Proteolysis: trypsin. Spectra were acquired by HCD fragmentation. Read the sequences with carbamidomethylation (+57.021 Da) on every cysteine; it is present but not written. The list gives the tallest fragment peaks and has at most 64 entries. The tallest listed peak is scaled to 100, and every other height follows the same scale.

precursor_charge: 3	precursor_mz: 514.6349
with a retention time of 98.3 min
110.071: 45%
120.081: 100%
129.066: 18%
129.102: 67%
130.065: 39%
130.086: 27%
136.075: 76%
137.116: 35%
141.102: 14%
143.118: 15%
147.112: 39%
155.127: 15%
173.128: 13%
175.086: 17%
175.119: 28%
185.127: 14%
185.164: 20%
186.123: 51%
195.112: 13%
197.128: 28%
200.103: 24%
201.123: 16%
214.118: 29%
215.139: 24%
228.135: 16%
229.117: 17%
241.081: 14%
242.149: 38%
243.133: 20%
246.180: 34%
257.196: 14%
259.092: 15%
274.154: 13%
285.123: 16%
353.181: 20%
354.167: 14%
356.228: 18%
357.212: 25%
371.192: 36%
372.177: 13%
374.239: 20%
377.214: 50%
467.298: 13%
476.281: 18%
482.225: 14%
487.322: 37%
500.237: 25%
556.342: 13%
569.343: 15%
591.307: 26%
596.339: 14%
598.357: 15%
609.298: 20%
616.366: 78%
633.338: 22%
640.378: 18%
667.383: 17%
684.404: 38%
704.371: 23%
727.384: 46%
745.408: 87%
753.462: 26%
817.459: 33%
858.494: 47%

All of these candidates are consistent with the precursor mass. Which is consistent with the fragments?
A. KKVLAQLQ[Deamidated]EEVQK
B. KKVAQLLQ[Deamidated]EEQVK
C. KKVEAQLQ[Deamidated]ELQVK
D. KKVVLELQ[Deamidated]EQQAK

C, which is KKVEAQLQ[Deamidated]ELQVK.

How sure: 99%
Assigned peaks:
  129.102 b_2++
  130.086 y_1-NH3+
  147.112 y_1+
  246.180 y_2+
  257.196 b_2+
  354.167 internal LQ[Deamidated]E-H2O
  356.228 y_3-H2O+
  357.212 y_3-NH3+
  371.192 internal QLQ[Deamidated]
  372.177 internal LQ[Deamidated]E
  374.239 y_3+
  467.298 b_4-H2O+
  487.322 y_4+
  500.237 internal QLQ[Deamidated]E
  556.342 b_5+
  598.357 y_5-H2O+
  616.366 y_5+
  667.383 b_6-NH3+
  684.404 b_6+
  745.408 y_6+
  858.494 y_7+